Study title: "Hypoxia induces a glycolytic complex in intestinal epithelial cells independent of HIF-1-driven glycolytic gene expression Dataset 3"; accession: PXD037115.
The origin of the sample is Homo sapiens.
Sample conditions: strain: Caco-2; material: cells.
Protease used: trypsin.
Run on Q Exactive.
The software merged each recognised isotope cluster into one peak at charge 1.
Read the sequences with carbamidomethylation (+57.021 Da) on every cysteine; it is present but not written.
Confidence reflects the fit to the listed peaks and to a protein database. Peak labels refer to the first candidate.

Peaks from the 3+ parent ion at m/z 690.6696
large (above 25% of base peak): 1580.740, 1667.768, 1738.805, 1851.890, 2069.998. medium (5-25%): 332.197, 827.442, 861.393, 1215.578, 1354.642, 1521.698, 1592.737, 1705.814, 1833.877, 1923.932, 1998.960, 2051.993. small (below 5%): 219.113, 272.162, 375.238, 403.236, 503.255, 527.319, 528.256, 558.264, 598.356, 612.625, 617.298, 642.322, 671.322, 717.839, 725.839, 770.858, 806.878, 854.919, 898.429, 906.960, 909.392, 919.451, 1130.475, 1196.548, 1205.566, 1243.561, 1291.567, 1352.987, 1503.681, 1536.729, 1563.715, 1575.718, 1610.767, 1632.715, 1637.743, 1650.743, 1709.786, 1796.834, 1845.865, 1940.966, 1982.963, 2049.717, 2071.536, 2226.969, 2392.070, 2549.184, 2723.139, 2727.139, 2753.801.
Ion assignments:
| m/z | ion |
|---|---|
| 219.11 | b2 |
| 272.16 | internal LAS |
| 332.20 | b3 |
| 375.24 | a4 |
| 403.24 | b4 |
| 503.26 | y5 |
| 617.30 | y6 |
| 827.44 | y8 |
| 861.39 | y16-NH3 2+ |
| 1130.48 | b10 |
| 1215.58 | a11 |
| 1243.56 | b11 |
| 1563.72 | y14-NH3 |
| 1580.74 | y14 |
| 1650.74 | y15-NH3 |
| 1667.77 | y15 |
| 1738.81 | b16 |
| 1833.88 | y17-H2O |
| 1851.89 | y17 |
| 1923.93 | b18 |
| 1998.96 | y18 |
| 2070.00 | prec |
Candidate: AFLASPEYVNLPINGNGKQ + a calcium ion in place of two protons (+37.947 Da) (site open) [0.90]
Protein: Glutathione S-transferase P (GSTP1, P09211)
Taxon: Homo sapiens
Measured neutral mass: 2068.987 Da